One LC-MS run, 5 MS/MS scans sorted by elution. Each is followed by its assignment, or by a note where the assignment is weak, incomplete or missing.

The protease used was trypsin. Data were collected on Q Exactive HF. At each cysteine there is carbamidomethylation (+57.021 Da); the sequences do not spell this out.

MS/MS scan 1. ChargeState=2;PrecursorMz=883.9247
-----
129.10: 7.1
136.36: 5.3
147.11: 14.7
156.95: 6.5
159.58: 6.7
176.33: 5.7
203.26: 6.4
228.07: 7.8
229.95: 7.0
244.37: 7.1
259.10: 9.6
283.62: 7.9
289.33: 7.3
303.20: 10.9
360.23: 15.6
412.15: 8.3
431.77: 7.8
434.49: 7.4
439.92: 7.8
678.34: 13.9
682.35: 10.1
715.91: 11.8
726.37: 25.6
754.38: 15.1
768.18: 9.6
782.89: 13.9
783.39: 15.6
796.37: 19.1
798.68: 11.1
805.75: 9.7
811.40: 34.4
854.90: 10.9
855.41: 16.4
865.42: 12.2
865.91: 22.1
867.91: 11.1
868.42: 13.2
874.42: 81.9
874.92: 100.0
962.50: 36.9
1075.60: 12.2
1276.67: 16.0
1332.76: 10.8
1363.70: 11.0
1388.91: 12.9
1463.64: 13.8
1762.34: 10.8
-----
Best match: no confident match

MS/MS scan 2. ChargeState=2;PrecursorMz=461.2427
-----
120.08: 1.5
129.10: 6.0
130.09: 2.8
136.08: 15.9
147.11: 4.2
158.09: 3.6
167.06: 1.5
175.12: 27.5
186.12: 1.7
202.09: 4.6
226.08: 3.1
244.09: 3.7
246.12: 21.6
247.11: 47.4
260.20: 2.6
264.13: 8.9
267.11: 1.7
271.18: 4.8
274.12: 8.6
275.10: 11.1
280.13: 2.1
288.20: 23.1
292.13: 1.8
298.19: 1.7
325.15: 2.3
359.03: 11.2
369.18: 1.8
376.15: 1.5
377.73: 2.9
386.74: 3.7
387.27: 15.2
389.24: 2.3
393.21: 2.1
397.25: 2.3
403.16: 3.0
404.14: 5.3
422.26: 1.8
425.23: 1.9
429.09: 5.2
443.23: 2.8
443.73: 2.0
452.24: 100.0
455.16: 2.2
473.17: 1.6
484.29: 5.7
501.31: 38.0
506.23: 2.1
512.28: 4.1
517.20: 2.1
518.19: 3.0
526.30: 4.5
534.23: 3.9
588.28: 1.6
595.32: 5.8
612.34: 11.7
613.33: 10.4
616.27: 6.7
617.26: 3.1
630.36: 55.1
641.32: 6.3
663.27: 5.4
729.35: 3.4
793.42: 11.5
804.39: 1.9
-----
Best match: QYENVLR - very strong, 99%
Calculated monoisotopic mass: 920.4716 Da
Labelled peaks:
prec-H2O++	452.24
y5	630.36
y4	501.31
y1	175.12
y2	288.20
imm Y	136.08
y3	387.27
y5-H2O	612.34
y6	793.42
b2-NH3	275.10
y5-NH3	613.33
a2	264.13
b2-H2O	274.12
b5-H2O	616.27
y4-NH3	484.29
b3-NH3	404.14
y2-NH3	271.18
int EN	244.09
y1-NH3	158.09
b6-H2O	729.35
int EN-H2O	226.08
b4-NH3	518.19
b3-H2O	403.16
b4-H2O	517.20
b2	292.13

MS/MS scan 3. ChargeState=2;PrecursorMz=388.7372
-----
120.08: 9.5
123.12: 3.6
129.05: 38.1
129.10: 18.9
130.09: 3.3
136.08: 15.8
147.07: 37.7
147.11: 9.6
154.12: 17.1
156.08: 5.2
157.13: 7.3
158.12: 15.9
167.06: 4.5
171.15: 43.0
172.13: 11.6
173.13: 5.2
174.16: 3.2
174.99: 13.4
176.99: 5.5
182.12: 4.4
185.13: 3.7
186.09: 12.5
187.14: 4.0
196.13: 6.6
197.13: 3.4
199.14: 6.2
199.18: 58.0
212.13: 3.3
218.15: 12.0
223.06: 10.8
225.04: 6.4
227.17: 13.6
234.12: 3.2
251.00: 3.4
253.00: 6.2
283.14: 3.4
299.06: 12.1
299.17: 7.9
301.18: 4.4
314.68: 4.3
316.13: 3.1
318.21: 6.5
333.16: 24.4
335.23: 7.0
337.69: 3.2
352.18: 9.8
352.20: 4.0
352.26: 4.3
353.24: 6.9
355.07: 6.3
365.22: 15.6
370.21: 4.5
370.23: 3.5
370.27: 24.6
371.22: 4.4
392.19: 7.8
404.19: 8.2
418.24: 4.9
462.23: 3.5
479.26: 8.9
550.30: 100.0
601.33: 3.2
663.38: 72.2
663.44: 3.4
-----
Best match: ILANFAK - very strong, 98%
Calculated monoisotopic mass: 775.4592 Da
Labelled peaks:
y5	550.30
y6	663.38
a2	199.18
int ANF	333.16
y1-H2O	129.10
y3	365.22
b2	227.17
y2	218.15
y1	147.11
imm F	120.08
y4	479.26
int ANFA	404.19
int LAN	299.17
y4-NH3	462.23
y1-NH3	130.09

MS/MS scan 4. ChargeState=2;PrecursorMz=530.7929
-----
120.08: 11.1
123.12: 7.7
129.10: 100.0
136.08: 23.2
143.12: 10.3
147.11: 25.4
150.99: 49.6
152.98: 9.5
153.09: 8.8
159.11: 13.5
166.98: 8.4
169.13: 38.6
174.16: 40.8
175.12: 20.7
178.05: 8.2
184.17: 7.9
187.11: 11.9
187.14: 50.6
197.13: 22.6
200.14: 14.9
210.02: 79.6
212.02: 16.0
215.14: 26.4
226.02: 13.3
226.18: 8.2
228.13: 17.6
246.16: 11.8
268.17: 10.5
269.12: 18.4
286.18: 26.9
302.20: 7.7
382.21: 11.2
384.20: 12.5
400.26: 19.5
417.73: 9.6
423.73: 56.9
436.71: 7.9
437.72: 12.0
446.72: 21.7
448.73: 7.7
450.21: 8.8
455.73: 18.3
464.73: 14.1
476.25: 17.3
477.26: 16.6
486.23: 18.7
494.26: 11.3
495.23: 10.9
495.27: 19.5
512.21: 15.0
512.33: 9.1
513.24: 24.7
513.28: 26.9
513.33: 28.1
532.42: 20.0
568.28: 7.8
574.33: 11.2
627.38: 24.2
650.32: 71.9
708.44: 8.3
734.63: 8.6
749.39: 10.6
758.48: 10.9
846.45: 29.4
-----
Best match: LTPVAGFEAR - moderate, 80%
Labelled peaks:
y6	650.32
y8++	423.73
a2	187.14
y8	846.45
b2	215.14
b2-H2O	197.13
y1	175.12
int VAG	228.13
y2	246.16
imm F	120.08
y7	749.39
int PVA	268.17

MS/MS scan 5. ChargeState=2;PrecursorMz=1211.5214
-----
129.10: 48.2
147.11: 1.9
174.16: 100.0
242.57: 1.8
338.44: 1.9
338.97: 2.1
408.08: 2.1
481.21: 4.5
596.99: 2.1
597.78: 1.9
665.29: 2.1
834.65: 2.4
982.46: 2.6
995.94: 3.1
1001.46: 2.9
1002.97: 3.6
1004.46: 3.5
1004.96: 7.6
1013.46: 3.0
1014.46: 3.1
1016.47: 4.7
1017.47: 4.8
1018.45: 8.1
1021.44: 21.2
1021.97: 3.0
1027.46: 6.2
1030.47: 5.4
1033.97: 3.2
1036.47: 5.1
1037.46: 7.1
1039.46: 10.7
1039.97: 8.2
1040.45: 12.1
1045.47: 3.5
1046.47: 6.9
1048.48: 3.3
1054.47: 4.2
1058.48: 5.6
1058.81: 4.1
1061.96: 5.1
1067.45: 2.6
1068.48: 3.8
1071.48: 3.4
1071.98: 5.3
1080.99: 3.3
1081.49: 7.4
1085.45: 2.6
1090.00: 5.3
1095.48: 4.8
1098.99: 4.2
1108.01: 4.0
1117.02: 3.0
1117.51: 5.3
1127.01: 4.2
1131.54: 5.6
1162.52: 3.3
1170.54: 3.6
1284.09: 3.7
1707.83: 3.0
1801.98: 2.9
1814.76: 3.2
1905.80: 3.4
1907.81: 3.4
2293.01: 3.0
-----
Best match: none found